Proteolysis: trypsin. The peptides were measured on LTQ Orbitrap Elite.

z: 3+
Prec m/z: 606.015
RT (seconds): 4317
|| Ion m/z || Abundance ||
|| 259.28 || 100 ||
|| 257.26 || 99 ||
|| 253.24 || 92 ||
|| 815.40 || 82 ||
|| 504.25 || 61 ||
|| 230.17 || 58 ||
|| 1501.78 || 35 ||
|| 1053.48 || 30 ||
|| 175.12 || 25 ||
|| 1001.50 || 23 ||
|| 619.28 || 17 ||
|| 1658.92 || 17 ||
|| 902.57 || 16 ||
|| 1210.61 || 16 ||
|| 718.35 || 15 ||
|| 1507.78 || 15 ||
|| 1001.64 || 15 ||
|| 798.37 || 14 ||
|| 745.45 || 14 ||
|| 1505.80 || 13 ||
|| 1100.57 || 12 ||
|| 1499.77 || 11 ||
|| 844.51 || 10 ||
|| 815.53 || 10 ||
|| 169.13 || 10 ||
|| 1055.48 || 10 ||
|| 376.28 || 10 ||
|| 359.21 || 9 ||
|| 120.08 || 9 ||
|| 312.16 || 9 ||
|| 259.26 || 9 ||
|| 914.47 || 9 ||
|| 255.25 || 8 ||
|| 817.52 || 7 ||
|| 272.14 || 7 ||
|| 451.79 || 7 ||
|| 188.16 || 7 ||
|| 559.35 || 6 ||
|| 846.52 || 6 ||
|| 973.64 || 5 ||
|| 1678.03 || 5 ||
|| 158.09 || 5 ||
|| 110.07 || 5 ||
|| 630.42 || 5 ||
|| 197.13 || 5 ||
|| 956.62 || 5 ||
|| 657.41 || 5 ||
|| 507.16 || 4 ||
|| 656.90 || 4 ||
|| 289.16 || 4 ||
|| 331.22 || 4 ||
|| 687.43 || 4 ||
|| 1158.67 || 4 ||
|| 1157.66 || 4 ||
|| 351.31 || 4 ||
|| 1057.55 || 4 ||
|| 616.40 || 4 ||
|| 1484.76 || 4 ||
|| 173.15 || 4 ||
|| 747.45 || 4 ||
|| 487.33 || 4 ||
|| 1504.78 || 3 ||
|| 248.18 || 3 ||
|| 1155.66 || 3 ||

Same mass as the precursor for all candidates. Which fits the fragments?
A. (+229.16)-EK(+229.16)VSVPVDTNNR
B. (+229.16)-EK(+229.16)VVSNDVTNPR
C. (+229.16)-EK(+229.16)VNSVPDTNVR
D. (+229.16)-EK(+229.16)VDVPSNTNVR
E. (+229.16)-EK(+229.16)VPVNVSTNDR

A, peptide (+229.16)-EK(+229.16)VSVPVDTNNR. How many b and y ions match? 14 for A, 7 for B, 5 for C, 5 for D and 5 for E.

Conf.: 0.99
Fragment assignments: 158.09: y1-NH3 | 175.12: y1 | 230.17: intact tag | 272.14: y2-NH3 | 289.16: y2 | 312.16: int(PVD) | 331.22: a1 | 359.21: b1 | 451.79: b4^2+ | 504.25: y4 | 619.28: y5 | 656.90: b8^2+ | 718.35: y6 | 798.37: y7-NH3 | 815.40: y7 | 902.57: b4 | 914.47: y8 | 973.64: a5 | 1001.50: y9 | 1001.64: b5 | 1100.57: y10